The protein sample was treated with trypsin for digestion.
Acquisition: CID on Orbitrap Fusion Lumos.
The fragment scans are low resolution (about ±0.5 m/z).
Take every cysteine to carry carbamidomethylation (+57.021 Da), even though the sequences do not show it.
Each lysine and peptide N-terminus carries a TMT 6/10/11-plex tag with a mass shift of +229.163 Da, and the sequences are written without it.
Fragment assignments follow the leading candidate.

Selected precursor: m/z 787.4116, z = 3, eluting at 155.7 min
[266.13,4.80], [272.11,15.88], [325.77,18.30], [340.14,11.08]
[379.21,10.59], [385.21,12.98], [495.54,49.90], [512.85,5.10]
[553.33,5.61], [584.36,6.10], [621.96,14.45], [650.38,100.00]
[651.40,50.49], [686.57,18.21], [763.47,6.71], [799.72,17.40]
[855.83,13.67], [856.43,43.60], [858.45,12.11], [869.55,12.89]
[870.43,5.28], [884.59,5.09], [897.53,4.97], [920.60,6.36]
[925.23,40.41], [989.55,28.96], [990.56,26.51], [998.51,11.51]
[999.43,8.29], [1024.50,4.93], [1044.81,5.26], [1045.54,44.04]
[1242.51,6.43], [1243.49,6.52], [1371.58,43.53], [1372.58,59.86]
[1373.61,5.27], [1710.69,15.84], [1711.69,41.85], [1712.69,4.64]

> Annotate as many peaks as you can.
272.11,y(2)
325.77,y(6)^2
385.21,y(3)
495.54,y(9)^2
553.33,y(5)
584.36,b(4)
621.96,b(10)^2
650.38,y(6)
651.40,y(6) isotope
686.57,b(11)^2
763.47,y(7)
799.72,b(13)^2
855.83,b(14)^2
869.55,b(7)
870.43,b(7) isotope
989.55,y(9)
998.51,b(8)
999.43,b(8) isotope
1044.81,b(18)^2
1242.51,b(10)
1371.58,b(11)
1710.69,b(14)

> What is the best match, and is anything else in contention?
GPSIGDIEDEEPELPPAIPR [very strong]

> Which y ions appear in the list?
y2, y3, y5, y6, y7 and y9.

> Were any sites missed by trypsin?
The peptide contains none.

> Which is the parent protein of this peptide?
Mitogen-activated protein kinase kinase kinase kinase 1 (MAP4K1, Q92918), residues 297 to 316.

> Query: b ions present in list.
b4, b7, b8, b10, b11, b13, b14 and b18.